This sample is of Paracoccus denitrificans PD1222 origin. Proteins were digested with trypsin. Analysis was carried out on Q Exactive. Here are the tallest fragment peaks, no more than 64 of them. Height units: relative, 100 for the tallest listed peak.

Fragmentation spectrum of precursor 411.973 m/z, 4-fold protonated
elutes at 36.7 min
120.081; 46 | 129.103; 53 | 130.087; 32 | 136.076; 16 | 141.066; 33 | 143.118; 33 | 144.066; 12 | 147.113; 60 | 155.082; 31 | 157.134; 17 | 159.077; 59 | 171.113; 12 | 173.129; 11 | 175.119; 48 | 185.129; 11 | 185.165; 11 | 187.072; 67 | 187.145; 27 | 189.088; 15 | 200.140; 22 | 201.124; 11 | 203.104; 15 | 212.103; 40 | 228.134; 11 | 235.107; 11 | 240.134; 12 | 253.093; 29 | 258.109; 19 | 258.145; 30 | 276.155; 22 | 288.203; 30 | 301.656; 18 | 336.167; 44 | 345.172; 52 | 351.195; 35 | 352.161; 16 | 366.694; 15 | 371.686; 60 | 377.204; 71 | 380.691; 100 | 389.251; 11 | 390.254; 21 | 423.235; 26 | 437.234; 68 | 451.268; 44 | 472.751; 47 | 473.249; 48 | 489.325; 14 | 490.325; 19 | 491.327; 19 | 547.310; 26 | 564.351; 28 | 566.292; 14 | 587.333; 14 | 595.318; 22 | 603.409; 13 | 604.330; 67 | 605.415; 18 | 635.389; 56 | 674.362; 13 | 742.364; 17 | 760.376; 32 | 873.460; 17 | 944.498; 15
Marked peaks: 147.113 y(1), 276.155 y(2), 377.204 y(3), 547.310 y(5), 604.330 y(6), 351.195 y(7)++, 253.093 b(2), 352.161 b(3), 301.656 b(5)++, 345.172 b(6)++, 760.376 b(7), 380.691 b(7)++, 873.460 b(8), 437.234 b(8)++, 944.498 b(9), 472.751 b(9)++, 129.103 y(1)-H2O, 130.087 y(1)-NH3, 258.145 y(2)-H2O, 336.167 b(6)-H2O++, 742.364 b(7)-H2O, 371.686 b(7)-H2O++, 141.066 int(SA-H2O), 143.118 int(GL-CO), 155.082 int(PG), 157.134 int(AL-CO), 159.077 int(SA), 171.113 int(GL), 185.129 int(AL), 212.103 int(PGG), 228.134 int(GGL), 473.249 b(9)++ M+1
Leading candidate: DHVIHSALAPGGLTEK [0.99]
Mods: none
Explained intensity: 63%
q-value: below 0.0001
Protein: YlxR domain-containing protein (Pden_2593, A1B586)
Taxon: Paracoccus denitrificans
Residues whose order the peaks leave open: D1-H2, I4-H5, G12-L13